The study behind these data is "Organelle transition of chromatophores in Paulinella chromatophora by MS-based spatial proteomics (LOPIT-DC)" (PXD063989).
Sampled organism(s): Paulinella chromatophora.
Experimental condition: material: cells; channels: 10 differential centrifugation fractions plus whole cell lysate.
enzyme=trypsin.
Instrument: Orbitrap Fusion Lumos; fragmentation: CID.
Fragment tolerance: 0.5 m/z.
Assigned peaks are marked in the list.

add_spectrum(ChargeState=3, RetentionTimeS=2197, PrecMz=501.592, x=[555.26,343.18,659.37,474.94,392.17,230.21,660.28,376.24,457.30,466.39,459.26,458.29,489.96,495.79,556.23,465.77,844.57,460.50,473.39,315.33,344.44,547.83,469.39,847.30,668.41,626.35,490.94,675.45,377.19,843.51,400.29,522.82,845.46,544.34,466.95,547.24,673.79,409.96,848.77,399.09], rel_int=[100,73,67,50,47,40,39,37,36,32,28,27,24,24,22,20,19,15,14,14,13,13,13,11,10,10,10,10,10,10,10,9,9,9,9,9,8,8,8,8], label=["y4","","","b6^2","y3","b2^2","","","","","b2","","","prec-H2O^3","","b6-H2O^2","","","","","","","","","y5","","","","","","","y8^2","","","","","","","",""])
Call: TK(tmt)FDNLYGC(cam)R
Estimated confidence: 60%